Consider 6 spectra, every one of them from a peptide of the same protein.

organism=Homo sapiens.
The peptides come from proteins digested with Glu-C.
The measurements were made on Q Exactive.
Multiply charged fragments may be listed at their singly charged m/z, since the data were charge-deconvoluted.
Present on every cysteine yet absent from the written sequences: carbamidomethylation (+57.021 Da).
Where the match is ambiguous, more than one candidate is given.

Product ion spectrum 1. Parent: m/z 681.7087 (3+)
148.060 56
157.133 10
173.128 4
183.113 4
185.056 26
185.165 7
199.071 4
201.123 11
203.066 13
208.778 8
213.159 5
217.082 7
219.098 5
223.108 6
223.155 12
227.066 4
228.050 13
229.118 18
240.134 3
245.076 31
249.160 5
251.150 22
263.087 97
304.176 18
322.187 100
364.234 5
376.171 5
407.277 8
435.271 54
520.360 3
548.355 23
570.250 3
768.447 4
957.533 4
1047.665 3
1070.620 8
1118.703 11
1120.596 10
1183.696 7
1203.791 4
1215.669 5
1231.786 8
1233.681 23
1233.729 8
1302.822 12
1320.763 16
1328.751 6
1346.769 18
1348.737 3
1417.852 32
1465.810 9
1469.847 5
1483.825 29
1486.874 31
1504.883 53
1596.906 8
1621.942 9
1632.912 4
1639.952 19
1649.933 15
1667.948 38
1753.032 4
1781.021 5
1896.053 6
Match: AIHIIKKLGGSLADSYLDE 99%
Peak assignments: 148.060 (y1), 157.133 (a2), 173.128 (internal-SL-CO), 183.113 (internal-SL-H2O), 185.056 (internal-DS-H2O), 201.123 (internal-SL), 203.066 (internal-DS), 223.155 (internal-IH-CO), 229.118 (internal-LD), 245.076 (y2-H2O), 251.150 (internal-IH), 263.087 (y2), 304.176 (b3-H2O), 322.187 (b3), 364.234 (internal-IHI), 376.171 (y3), 407.277 (a4), 435.271 (b4), 520.360 (a5), 548.355 (b5), 1118.703 (b11), 1203.791 (a12), 1231.786 (b12), 1302.822 (b13), 1417.852 (b14), 1486.874 (b15-H2O), 1504.883 (b15), 1639.952 (a16), 1649.933 (b16-H2O), 1667.948 (b16), 1753.032 (a17), 1781.021 (b17), 1896.053 (b18)

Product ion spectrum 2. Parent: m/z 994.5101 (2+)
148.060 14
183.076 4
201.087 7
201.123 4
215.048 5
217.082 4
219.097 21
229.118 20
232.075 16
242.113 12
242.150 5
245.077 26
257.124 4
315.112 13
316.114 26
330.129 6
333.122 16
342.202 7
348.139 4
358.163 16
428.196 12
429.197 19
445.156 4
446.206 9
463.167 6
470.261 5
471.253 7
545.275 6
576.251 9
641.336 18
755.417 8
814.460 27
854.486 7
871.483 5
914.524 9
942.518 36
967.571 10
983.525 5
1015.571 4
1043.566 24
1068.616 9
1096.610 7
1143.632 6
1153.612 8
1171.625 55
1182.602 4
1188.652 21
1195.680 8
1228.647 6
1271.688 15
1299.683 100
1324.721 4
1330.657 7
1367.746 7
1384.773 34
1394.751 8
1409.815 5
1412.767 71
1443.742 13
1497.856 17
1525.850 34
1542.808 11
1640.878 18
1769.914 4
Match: ACTIVLRGATQQILDEAE 99%
Peak assignments: 148.060 (y1), 201.087 (y2-H2O), 201.123 (internal-LD-CO), 217.082 (internal-DE-CO), 219.097 (y2), 229.118 (internal-LD), 232.075 (b2), 242.150 (internal-QI), 245.077 (internal-DE), 257.124 (internal-QQ), 315.112 (b3-H2O), 316.114 (internal-DEA), 330.129 (y3-H2O), 333.122 (b3), 342.202 (internal-ILD), 348.139 (y3), 358.163 (internal-LDE), 428.196 (b4-H2O), 429.197 (internal-LDEA), 445.156 (y4-H2O), 446.206 (b4), 463.167 (y4), 470.261 (internal-QILD), 471.253 (internal-TQQI), 545.275 (b5), 576.251 (y5), 641.336 (b12-H2O++), 814.460 (b7), 871.483 (b8), 914.524 (a9), 942.518 (b9), 1015.571 (a10), 1043.566 (b10), 1143.632 (a11), 1153.612 (b11-H2O), 1171.625 (b11), 1271.688 (a12), 1299.683 (b12), 1330.657 (y12), 1384.773 (a13), 1394.751 (b13-H2O), 1412.767 (b13), 1443.742 (y13), 1497.856 (a14), 1525.850 (b14), 1542.808 (y14), 1640.878 (b15), 1769.914 (b16)

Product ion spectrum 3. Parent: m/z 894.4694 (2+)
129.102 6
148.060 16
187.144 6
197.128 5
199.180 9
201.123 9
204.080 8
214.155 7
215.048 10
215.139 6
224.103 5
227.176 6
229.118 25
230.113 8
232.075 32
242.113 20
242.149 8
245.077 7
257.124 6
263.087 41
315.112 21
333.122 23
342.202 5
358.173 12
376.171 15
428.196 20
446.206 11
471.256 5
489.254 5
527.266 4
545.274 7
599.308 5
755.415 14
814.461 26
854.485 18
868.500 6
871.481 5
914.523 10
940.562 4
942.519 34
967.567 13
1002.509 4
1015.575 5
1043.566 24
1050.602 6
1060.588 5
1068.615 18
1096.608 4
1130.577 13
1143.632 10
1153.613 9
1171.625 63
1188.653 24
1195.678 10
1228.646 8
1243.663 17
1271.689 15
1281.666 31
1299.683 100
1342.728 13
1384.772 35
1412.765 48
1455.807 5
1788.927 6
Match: ACTIVLRGATQQILDE 99%
Peak assignments: 148.060 (y1), 187.144 (internal-TI-CO), 197.128 (internal-TI-H2O), 199.180 (internal-IL-CO), 201.123 (internal-LD-CO), 204.080 (a2), 214.155 (internal-QI-CO), 215.139 (internal-TI), 227.176 (internal-IL), 229.118 (internal-LD), 230.113 (internal-TQ), 232.075 (b2), 242.149 (internal-QI), 245.077 (y2-H2O), 257.124 (internal-QQ), 263.087 (y2), 315.112 (b3-H2O), 333.122 (b3), 342.202 (internal-ILD), 358.173 (internal-TQQ), 376.171 (y3), 428.196 (b4-H2O), 446.206 (b4), 471.256 (internal-TQQI), 489.254 (y4), 527.266 (b5-H2O), 545.274 (b5), 599.308 (y5-H2O), 814.461 (b7), 871.481 (b8), 914.523 (a9), 942.519 (b9), 1015.575 (a10), 1043.566 (b10), 1130.577 (y10), 1143.632 (a11), 1153.613 (b11-H2O), 1171.625 (b11), 1243.663 (y11), 1271.689 (a12), 1281.666 (b12-H2O), 1299.683 (b12), 1342.728 (y12), 1384.772 (a13), 1412.765 (b13), 1455.807 (y13)

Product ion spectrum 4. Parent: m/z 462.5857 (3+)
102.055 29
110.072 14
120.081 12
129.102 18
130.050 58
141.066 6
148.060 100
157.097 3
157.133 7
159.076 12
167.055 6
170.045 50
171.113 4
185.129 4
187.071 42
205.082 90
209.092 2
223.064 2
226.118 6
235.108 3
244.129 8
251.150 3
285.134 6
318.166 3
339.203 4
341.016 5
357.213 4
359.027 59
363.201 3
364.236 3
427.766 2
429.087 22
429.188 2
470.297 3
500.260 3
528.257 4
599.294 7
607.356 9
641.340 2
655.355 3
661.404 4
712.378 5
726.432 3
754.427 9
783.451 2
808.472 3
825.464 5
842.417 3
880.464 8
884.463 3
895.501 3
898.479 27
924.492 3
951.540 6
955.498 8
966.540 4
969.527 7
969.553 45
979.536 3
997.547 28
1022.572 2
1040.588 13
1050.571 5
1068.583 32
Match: DKLIHFSGVALGE 99%
Peak assignments: 102.055 (imm E), 110.072 (imm H), 120.081 (imm F), 129.102 (internal-GV-CO), 130.050 (y1-H2O), 148.060 (y1), 157.097 (internal-GV), 157.133 (internal-AL-CO), 171.113 (internal-VA), 185.129 (internal-AL), 187.071 (y2-H2O), 205.082 (y2), 226.118 (b2-H2O), 235.108 (internal-FS), 244.129 (b2), 251.150 (internal-IH), 285.134 (internal-HF), 318.166 (y3), 339.203 (b3-H2O), 357.213 (b3), 364.236 (internal-LIH), 429.188 (internal-HFSG), 470.297 (b4), 607.356 (b5), 726.432 (a6), 754.427 (b6), 880.464 (b8-H2O), 898.479 (b8), 969.553 (a9), 979.536 (b9-H2O), 997.547 (b9), 1040.588 (a10), 1050.571 (b10-H2O), 1068.583 (b10)

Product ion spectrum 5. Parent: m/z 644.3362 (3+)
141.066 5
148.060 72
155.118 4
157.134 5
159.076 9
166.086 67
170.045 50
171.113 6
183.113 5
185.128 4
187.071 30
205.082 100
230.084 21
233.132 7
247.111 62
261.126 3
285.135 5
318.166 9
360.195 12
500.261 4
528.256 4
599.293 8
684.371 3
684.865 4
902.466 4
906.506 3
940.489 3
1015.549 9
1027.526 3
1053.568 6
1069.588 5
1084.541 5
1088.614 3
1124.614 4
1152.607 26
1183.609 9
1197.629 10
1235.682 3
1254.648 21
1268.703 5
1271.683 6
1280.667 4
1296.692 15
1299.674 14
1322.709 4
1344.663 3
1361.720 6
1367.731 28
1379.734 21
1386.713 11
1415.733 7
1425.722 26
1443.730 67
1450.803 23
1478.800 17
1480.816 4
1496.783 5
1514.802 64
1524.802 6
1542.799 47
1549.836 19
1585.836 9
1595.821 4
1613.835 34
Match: VM[Oxidation]IGEDKLIHFSGVALGE 99%
Peak assignments: 148.060 (y1), 157.134 (internal-AL-CO), 171.113 (internal-IG), 183.113 (b2-CH4SO), 185.128 (internal-AL), 187.071 (y2-H2O), 205.082 (y2), 233.132 (internal-M[Oxidation]I-CO), 247.111 (b2), 261.126 (internal-M[Oxidation]I), 285.135 (internal-HF), 318.166 (y3), 360.195 (b3), 684.371 (y13-H2O++), 902.466 (b8), 1015.549 (b9), 1088.614 (b10-CH4SO), 1124.614 (y11-H2O), 1152.607 (b10), 1235.682 (b11-CH4SO), 1271.683 (a11), 1299.674 (b11), 1322.709 (b12-CH4SO), 1367.731 (y13-H2O), 1379.734 (b13-CH4SO), 1386.713 (b12), 1415.733 (a13), 1425.722 (b13-H2O), 1443.730 (b13), 1478.800 (b14-CH4SO), 1496.783 (y14-H2O), 1514.802 (a14), 1542.799 (b14), 1549.836 (b15-CH4SO), 1585.836 (a15), 1595.821 (b15-H2O), 1613.835 (b15)

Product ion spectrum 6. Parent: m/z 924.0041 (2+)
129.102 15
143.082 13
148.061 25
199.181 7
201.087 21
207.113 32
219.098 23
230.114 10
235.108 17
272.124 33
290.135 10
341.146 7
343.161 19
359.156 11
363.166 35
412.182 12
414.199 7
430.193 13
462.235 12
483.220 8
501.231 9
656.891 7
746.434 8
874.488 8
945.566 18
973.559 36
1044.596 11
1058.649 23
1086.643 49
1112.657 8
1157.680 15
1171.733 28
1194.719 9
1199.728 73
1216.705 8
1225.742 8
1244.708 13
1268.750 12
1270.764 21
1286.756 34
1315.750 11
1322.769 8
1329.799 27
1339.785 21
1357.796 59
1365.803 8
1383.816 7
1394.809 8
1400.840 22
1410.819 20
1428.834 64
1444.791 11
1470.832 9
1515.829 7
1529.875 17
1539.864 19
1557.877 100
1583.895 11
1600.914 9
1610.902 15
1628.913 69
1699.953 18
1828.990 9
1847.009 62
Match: SFQVKRQVLLSAAEAAE 99%
Peak assignments: 143.082 (internal-AA), 148.061 (y1), 201.087 (y2-H2O), 207.113 (a2), 219.098 (y2), 230.114 (internal-SAA), 235.108 (b2), 272.124 (y3-H2O), 290.135 (y3), 343.161 (internal-AAEA), 359.156 (internal-SAAE), 363.166 (b3), 462.235 (b4), 746.434 (b6), 874.488 (b7), 945.566 (a8), 973.559 (b8), 1058.649 (a9), 1086.643 (b9), 1171.733 (a10), 1199.728 (b10), 1268.750 (b11-H2O), 1286.756 (b11), 1329.799 (a12), 1339.785 (b12-H2O), 1357.796 (b12), 1400.840 (a13), 1410.819 (b13-H2O), 1428.834 (b13), 1529.875 (a14), 1539.864 (b14-H2O), 1557.877 (b14), 1600.914 (a15), 1610.902 (b15-H2O), 1628.913 (b15), 1699.953 (b16), 1847.009 (parent)

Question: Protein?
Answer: T-complex protein 1 subunit beta (CCT2, P78371).

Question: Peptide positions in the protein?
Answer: AIHIIKKLGGSLADSYLDE (198-216), VMIGEDKLIHFSGVALGE (352-369), DKLIHFSGVALGE (357-369), ACTIVLRGATQQILDE (370-385), ACTIVLRGATQQILDEAE (370-387), SFQVKRQVLLSAAEAAE (496-512).

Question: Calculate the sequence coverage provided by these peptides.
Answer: 13%, that is 72 of 535 residues.